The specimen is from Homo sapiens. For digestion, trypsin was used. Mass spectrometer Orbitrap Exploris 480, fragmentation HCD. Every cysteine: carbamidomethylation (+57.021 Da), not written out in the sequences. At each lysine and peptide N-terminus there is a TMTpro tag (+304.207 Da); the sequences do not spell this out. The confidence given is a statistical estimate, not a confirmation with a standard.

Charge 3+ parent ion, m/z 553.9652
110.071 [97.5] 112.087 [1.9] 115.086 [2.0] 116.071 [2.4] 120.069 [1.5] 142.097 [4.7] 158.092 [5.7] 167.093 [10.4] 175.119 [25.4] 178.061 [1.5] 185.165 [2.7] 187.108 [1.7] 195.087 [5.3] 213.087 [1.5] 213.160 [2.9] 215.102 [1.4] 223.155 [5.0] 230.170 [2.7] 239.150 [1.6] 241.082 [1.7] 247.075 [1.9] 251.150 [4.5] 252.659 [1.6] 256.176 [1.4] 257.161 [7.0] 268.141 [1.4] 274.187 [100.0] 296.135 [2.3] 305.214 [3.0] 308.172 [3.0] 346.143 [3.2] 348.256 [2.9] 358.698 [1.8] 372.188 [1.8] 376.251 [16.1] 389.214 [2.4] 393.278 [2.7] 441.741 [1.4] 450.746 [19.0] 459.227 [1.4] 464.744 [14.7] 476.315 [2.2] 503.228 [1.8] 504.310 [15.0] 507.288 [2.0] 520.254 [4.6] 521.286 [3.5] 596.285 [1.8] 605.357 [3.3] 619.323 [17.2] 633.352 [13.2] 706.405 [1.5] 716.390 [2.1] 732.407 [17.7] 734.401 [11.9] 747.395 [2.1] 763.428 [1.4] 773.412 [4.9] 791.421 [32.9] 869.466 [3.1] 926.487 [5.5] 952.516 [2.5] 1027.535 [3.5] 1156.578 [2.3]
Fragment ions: y1 +R 175.119, y2 +V 274.187, y3 +D 389.214, y4 +M 520.254, y5 +V 619.323, y6 +L 732.407, y7 +H 869.466, y8 +G 926.487, y9 +T 1027.535, y10 +E 1156.578, b1 +A 376.251, b2 +Q 504.310, b3 +E 633.352, b4 +T 734.401, b5 +G 791.421, b6(2+) +H 464.744, b7(2+) +L 521.286, y1-17 158.092, y2-18 256.176, y2-17 257.161, y3-17 372.188, y4-17 503.228, b4-18 716.390, b5-18 773.412, a1 348.256, a2 476.315, a3 605.357, a4 706.405, a5 763.428, int(GH-28) 167.093, int(LV-28) 185.165, int(DV-28) 187.108, int(GH) 195.087, int(LV) 213.160, int(DV) 215.102, int(HL-28) 223.155, int(MD) 247.075, int(HL) 251.150, int(TGH) 296.135, int(GHL) 308.172, int(VMD) 346.143, int(LVMD) 459.227, Imm-H 110.071, Imm-R-17 112.087, whole tag 305.214
Call: AQETGHLVMDVR (prob. 99%)
Modified residues: only the fixed ones; Chemical formula: C64[13C]7H119N19[15N]2O22S; Calculated monoisotopic mass: 1658.8735 Da; Mass error: +0.2 ppm; Share of listed intensity explained: 89%; Bond coverage: 11 of 11; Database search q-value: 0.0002; Protein: LIM domain only protein 7 (LMO7, Q8WWI1); Organism: Homo sapiens; Residues whose order the peaks leave open: none